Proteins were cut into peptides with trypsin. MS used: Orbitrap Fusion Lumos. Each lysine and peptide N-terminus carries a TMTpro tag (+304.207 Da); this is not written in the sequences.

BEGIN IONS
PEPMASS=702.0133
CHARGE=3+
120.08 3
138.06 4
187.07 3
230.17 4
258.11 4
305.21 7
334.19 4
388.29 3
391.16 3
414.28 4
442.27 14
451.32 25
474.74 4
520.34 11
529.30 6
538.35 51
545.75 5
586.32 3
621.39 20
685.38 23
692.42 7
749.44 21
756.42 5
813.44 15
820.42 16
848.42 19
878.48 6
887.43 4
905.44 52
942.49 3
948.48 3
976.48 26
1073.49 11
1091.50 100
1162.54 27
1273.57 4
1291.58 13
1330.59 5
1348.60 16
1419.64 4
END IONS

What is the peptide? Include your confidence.
1. HSGDFGADAQ(deam)GAM(ox)SK (high)

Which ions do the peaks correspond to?
imm. F at 120.08 | internal-AD at 187.07 | internal-ADA at 258.11 | tag ion at 305.21 | y3-H2O++ at 334.19 | internal-DFGA at 391.16 | a1+ at 414.28 | b1+ at 442.27 | y1+ at 451.32 | y2-H2O+ at 520.34 | b2+ at 529.30 | y2+ at 538.35 | b3+ at 586.32 | y3-CH4SO+ at 621.39 | y3+ at 685.38 | y4-CH4SO+ at 692.42 | y5-CH4SO+ at 749.44 | y4+ at 756.42 | y5+ at 813.44 | a5+ at 820.42 | b5+ at 848.42 | y6-CH4SO+ at 878.48 | b6-H2O+ at 887.43 | b6+ at 905.44 | y6+ at 942.49 | a7+ at 948.48 | b7+ at 976.48 | b8-H2O+ at 1073.49 | b8+ at 1091.50 | b9+ at 1162.54 | b10-H2O+ at 1273.57 | b10+ at 1291.58 | b11-H2O+ at 1330.59 | b11+ at 1348.60 | b12+ at 1419.64

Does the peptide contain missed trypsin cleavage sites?
Count: 0.

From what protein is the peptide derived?
Myoglobin (Mb, P04247), residues 120 to 134.

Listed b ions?
b1, b2, b3, b5, b6, b7, b8, b9, b10, b11 and b12.

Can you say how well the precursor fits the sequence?
Theoretical m/z 702.0135; mass error -0.4 ppm.